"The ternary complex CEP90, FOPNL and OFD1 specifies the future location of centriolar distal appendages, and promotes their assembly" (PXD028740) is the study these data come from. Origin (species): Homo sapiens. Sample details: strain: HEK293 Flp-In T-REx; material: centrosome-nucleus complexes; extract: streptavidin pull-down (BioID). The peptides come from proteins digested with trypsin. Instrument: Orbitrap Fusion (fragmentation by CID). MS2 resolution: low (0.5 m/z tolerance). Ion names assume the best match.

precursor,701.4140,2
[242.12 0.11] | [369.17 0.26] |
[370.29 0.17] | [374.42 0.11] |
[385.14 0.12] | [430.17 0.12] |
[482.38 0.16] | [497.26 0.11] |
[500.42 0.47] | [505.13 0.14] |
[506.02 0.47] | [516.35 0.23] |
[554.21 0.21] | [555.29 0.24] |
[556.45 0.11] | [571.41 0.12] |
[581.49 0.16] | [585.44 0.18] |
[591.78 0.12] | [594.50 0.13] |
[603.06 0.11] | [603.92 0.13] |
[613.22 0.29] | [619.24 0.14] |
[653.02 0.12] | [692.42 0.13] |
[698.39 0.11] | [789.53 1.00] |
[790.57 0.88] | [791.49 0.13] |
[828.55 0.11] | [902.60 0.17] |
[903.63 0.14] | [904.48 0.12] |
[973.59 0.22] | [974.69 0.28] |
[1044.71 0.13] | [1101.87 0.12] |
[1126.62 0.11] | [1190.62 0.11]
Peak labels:
y3: 369.17
y4: 482.38
y7: 789.53
y8: 902.60
y9: 973.59
y10: 1044.71
y11: 1101.87
b7: 500.42
b8: 613.22
Peptide matches:
1. AAASGAAIPPLIPPR, near certain, 99%
Modified residues: none; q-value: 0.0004; Protein match: Insulin receptor substrate 4 (IRS4, O14654); Specificity: one end was not made by the enzyme